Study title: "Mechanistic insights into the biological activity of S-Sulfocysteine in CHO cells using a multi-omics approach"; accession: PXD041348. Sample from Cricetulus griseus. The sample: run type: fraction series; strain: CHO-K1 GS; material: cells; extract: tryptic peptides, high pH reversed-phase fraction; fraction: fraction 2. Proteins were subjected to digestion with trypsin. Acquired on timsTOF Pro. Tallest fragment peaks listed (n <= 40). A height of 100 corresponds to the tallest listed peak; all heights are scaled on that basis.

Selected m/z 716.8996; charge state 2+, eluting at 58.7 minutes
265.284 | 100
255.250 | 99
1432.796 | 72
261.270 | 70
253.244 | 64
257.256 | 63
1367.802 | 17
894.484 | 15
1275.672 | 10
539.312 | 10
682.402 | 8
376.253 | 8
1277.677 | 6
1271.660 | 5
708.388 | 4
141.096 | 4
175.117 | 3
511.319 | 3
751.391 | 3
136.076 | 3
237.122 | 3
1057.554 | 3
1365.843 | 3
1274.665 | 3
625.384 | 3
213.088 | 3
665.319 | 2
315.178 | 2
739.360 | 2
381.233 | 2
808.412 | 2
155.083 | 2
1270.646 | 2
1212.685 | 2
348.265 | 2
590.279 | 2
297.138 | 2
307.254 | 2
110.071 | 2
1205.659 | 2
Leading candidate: [TMTpro]-AYPDGSSK[TMTpro], probability 0.45
Marked peaks:
- 136.076: imm Y
- 376.253: b1
- 511.319: a2
- 539.312: b2
- 625.384: y3
- 682.402: y4
- 708.388: prec-NH3(2+)
- 751.391: b4
- 808.412: b5
- 894.484: y6
- 1057.554: y7
- 1432.796: prec